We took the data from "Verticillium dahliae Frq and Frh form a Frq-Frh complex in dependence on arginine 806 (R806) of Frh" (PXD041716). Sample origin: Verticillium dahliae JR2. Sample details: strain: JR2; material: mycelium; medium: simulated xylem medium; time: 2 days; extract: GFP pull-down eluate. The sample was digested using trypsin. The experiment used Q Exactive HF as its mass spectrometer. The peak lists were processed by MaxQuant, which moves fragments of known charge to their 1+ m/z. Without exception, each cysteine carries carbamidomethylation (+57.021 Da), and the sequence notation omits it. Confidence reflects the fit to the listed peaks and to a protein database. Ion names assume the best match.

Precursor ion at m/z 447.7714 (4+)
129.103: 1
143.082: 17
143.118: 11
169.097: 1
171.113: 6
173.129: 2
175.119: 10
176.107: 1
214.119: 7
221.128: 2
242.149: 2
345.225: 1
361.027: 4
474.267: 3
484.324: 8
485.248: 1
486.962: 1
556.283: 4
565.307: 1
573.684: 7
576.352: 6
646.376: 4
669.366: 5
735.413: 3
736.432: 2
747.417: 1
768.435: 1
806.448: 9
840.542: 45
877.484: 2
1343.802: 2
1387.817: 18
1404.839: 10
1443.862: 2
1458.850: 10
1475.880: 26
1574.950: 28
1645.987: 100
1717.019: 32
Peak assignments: 175.119 y1 +R | 484.324 y4 +PIV | 840.542 y7 +SLR | 576.352 y10(2+) +PVD | 1404.839 y12 +PR | 1475.880 y13 +A | 1574.950 y14 +V | 1645.987 y15 +A | 1717.019 y16 +A | 143.082 b2 +AA | 214.119 b3 +A | 1387.817 y12-NH3 | 1458.850 y13-NH3 | 143.118 internal AV-CO | 169.097 internal AP | 171.113 internal AV | 242.149 internal AAV | 565.307 internal PRPVD
Candidate: AAAVAPRPVDSLRPIVR, secure, 99%
Modifications: none
Chemical formula: C79H138N26O21
Bonds covered: 9 of 16
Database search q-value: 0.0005
Protein: 60S ribosomal protein L13 (BJF96_g9689, A0A2J8E699)
Residues the ladder does not order: P6-R7, P8-D10, S11-R13, P14-V16